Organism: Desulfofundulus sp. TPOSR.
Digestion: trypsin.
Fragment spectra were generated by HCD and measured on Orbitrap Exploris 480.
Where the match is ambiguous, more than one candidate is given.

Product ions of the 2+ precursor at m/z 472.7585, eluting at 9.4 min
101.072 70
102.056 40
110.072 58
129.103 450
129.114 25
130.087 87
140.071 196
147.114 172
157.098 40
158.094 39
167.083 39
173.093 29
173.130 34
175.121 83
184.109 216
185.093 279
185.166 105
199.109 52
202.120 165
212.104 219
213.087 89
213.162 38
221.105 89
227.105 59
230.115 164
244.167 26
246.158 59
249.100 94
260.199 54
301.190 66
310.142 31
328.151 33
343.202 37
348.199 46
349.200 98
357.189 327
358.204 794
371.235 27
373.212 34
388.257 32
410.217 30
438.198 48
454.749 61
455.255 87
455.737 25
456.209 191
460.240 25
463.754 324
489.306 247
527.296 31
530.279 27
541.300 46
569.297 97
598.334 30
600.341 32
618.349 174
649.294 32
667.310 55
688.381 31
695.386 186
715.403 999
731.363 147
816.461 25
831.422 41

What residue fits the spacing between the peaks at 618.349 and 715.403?
The separation is 97.054, consistent with proline (P) at residue mass 97.053.

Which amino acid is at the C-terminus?
K, that is, lysine.

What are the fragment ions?
m/z 101.072: a1
m/z 102.056: E immonium
m/z 129.103: y1-H2O
m/z 130.087: y1-NH3
m/z 147.114: y1
m/z 199.109: int(TP)
m/z 202.120: a2
m/z 212.104: b2-H2O
m/z 213.087: b2-NH3
m/z 227.105: int(PE)
m/z 230.115: b2
m/z 260.199: y2
m/z 310.142: b3-NH3
m/z 328.151: int(TPE)
m/z 343.202: int(TQI)
m/z 349.200: y6-H2O^2
m/z 358.204: y6^2
m/z 371.235: y3-NH3
m/z 388.257: y3
m/z 438.198: b4-H2O
m/z 456.209: b4
m/z 463.754: p-H2O^2
m/z 489.306: y4
m/z 569.297: int(PETQI)
m/z 600.341: y5-H2O
m/z 618.349: y5
m/z 667.310: b6-H2O
m/z 715.403: y6

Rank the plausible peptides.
{"QTPETQIK": 0.99}

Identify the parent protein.
3-hydroxyacyl-CoA dehydrogenase (SAMN02745219_01818, A0A1M6GSR3, Desulfofundulus thermosubterraneus), residues 639 to 646.

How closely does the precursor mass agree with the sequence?
The computed m/z is 472.7560; the error is therefore +5.3 ppm.